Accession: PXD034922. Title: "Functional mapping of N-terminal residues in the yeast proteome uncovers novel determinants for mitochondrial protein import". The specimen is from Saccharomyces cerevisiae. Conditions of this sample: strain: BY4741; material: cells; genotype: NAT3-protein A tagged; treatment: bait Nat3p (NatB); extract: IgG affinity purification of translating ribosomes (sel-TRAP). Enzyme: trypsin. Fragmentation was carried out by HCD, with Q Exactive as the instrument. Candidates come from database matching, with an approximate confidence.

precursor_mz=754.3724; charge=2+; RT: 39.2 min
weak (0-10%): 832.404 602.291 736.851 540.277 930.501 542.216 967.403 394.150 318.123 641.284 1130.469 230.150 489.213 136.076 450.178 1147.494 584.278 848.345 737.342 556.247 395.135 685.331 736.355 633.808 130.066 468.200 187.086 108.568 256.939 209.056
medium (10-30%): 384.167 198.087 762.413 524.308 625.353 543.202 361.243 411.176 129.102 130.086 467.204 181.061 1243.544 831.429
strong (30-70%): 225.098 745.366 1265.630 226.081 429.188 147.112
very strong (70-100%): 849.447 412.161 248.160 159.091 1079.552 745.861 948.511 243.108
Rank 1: QNWMVSHTYLTK [99%]
Molecular formula: C68H102N18O19S
Mass error: +0.9 ppm
Backbone bonds with an ion: 10 of 11
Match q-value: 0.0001
Protein match: N-terminal acetyltransferase B complex subunit MDM20 (MDM20, Q12387)
Location: 698-709
Order not fixed by the main ion series: Q1-N2
Identified fragments: y1-H2O (129.102); y1-NH3 (130.086); imm(Y) (136.076); y1 (147.112); imm(W) (159.091); b2-H2O (225.098); b2-NH3 (226.081); y2-H2O (230.150); b2 (243.108); y2 (248.160); y3 (361.243); b3-H2O (411.176); b3-NH3 (412.161); b3 (429.188); y4 (524.308); y9^2 (540.277); b4-H2O (542.216); b4-NH3 (543.202); y5 (625.353); b5-H2O (641.284); parent-H2O^2 (745.366); parent-NH3^2 (745.861); y6 (762.413); y7-H2O (831.429); y7 (849.447); y8-H2O (930.501); y8 (948.511); b8-NH3 (967.403); y9 (1079.552); b9-NH3 (1130.469); b9 (1147.494); b10-NH3 (1243.544); y10 (1265.630)